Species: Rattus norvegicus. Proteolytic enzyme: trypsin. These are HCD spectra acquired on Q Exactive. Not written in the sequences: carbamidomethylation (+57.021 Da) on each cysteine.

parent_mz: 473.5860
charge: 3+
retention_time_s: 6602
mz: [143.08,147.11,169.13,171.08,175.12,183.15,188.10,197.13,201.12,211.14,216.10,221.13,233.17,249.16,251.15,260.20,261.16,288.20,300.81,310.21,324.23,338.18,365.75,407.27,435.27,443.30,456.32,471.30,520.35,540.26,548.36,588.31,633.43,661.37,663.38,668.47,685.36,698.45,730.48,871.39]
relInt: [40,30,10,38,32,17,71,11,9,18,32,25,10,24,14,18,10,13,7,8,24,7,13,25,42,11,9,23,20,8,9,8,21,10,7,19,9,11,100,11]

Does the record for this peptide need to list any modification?
Nope.

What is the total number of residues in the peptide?
The peptide has 12 residues.

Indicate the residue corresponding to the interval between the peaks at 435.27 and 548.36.
The residue matching the gap of 113.09 is leucine or isoleucine (L/I), residue mass 113.08.

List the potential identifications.
- LHSFVGDDIFLR | almost certain, 99%

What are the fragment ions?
{"y3": 435.27, "y1": 175.12, "b2": 251.15, "y2": 288.20, "b8": 871.39, "y4": 548.36, "b3": 338.18, "y5": 663.38}
Looks chimeric with: NTPLLFLK (2+), giving y1 147.11, b2 216.10, y2 260.20, y3 407.27, y4 520.35, y5 633.43, y6 730.48